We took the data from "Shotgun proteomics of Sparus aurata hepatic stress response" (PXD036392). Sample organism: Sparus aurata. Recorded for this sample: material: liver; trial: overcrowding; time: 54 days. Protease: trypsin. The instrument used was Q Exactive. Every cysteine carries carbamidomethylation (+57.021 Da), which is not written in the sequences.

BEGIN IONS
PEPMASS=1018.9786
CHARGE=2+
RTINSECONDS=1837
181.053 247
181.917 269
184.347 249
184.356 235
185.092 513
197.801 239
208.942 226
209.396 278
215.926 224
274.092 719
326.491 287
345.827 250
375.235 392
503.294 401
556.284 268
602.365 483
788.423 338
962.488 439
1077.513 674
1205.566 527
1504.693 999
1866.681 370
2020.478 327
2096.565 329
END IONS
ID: TTTASAGNQQDSSGEVQSLR (confidence 90%)
Modifications: none
Molecular formula: C79H133N27O36
Calculated monoisotopic mass: 2035.9407 Da
Precursor mass error: +1.0 ppm
Backbone bonds with an ion: 8 of 19
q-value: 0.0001
Species: Sparus aurata
Neutral mass: 2035.943 Da
Order not shown by the fragments: T1-A6, G7-Q9, G14-E15, S18-R20
Peak assignments: 185.092 b2-18; 375.235 y3; 503.294 y4; 602.365 y5; 788.423 y7; 962.488 y9; 1077.513 y10; 1205.566 y11; 1504.693 y14